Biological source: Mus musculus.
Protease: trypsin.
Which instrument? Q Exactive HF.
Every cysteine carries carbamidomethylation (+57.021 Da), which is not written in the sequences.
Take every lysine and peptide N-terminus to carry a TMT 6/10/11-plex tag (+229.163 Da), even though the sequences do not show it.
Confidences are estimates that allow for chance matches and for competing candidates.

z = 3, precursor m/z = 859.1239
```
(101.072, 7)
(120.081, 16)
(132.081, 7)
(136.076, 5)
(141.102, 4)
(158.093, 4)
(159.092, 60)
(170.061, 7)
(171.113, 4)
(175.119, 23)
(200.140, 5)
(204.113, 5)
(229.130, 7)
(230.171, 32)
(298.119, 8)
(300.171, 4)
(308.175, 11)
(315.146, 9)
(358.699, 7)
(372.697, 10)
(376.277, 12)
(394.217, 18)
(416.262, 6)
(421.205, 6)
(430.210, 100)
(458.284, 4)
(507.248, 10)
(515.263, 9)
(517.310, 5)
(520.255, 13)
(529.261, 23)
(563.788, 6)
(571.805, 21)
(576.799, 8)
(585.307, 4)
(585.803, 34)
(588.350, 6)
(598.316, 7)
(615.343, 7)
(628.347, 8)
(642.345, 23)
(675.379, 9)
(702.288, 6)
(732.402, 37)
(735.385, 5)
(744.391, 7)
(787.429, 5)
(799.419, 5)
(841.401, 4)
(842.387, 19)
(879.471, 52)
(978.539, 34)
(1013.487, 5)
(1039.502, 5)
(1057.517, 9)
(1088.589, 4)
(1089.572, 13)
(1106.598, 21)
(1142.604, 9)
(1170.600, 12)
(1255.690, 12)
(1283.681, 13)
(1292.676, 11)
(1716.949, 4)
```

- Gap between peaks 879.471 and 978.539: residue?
  Delta = 99.068; match: valine (V) (residue mass 99.068).

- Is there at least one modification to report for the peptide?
  No.

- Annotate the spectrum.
  y1 175.12
y4 416.26
y5 517.31
y6 588.35
y7 675.38
y8 732.40
y9 879.47
y10 978.54
y11 1106.60
y12 1292.68
y16 1716.95
b3 615.34
b3++ 308.18
b4 744.39
b4++ 372.70
b5++ 430.21
b7 1057.52
b7++ 529.26
b8 1170.60
b8++ 585.80
b9 1283.68
b9++ 642.35
b10++ 735.39
b11++ 799.42
y1-NH3 158.09
y2-NH3 229.13
y11-H2O 1088.59
y11-NH3 1089.57
b3-NH3 598.32
b5-H2O 841.40
b5-NH3 842.39
b5-H2O++ 421.21
b7-H2O 1039.50
b7-H2O++ 520.26
b8-H2O++ 576.80
a8 1142.60
a9 1255.69
int. GL 171.11
int. LW 300.17
int. WQ 315.15
immonium Q 101.07
immonium F 120.08
immonium W 159.09
tag ion 230.17

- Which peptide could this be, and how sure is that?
  - NRDEDPTLLWQVFGSATGLAR 99%

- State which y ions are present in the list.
  y1, y4, y5, y6, y7, y8, y9, y10, y11, y12 and y16.

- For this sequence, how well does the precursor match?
  Calc. m/z 859.1204, error +4.1 ppm.